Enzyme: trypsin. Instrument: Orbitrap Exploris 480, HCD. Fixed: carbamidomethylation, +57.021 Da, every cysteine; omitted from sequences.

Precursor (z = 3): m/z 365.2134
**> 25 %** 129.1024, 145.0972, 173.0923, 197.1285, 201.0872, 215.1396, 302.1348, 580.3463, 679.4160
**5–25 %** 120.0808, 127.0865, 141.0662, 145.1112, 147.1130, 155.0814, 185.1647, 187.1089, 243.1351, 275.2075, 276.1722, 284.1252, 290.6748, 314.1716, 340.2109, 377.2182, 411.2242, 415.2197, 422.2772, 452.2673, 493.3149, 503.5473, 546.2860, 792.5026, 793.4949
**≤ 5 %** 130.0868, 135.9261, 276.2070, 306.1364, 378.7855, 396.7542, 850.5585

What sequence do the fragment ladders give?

In neutral form, the 3+ precursor at m/z 365.2134 has a mass of 1092.618 Da.

The y-ion series, read from the C-terminus, with a start of 19.018 (water plus a proton):
y1 147.1130: +128.0952 = K
y2 275.2075: +128.0945 = K
y3 422.2772: +147.0697 = F
y4 493.3149: +71.0377 = A
y5 580.3463: +87.0314 = S
y6 679.4160: +99.0697 = V
y7 792.5026: +113.0866 = L/I
Remainder from the last y ion to MH+: 301.12 = perhaps D + W (order unknown)

In the b series, reading runs from the N-terminus and begins at a proton (1.007):
b2 173.0923: +172.0850 = perhaps A + T (order unknown)
b3 302.1348: +129.0425 = E
b4 415.2197: +113.0849 = L/I

These singly charged ions give only part of the sequence: [172.0850 Da]ELVSAFKK. Read L as L or I.

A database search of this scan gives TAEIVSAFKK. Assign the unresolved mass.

172.0850: TA, 172.085 by calculation
The peptide's calculated mass is 1092.618 Da.

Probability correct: 99%
Annotated peaks: 120.0808 = immonium F, 129.1024 = y1-H2O, 130.0868 = y1-NH3, 145.0972 = a2, 147.1130 = y1, 155.0814 = b2-H2O, 173.0923 = b2, 187.1089 = int. VS, 201.0872 = int. AE, 215.1396 = int. EI-CO, 243.1351 = int. EI, 275.2075 = y2, 276.1722 = int. FK, 284.1252 = b3-H2O, 290.6748 = y5++, 302.1348 = b3, 314.1716 = int. AEI, 340.2109 = y6++, 396.7542 = y7++, 415.2197 = b4, 422.2772 = y3, 452.2673 = y8-H2O++, 493.3149 = y4, 580.3463 = y5, 679.4160 = y6, 792.5026 = y7